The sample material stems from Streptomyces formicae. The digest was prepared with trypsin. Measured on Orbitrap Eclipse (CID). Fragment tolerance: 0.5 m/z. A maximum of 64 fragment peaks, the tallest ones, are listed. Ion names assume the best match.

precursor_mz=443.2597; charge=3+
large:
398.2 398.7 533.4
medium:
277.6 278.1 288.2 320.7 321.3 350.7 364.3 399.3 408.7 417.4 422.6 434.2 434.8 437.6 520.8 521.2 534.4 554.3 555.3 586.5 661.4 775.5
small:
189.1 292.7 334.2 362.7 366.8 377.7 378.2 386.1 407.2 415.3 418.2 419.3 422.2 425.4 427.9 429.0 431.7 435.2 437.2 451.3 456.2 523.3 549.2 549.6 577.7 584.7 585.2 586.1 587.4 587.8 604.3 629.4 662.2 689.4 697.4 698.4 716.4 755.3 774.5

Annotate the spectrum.
288.2 [y2], 417.4 [y3], 554.3 [y4], 277.6 [y4(2+)], 334.2 [y5(2+)], 362.7 [y6(2+)], 398.2 [y7(2+)], 533.4 [b2], 604.3 [b3], 661.4 [b4], 774.5 [b5], 521.2 [b7(2+)], 437.6 [precursor-H2O(3+)], 534.4 [b2 13C], 662.2 [b4 13C]

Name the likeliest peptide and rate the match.
[TMTpro]-LDAGLHELR 99%

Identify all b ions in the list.
b2, b3, b4, b5 and b7.

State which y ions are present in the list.
y2, y3, y4, y5, y6 and y7.

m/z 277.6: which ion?
m/z 277.6: y4(2+), the last 4 residues (HELR), charge 2+.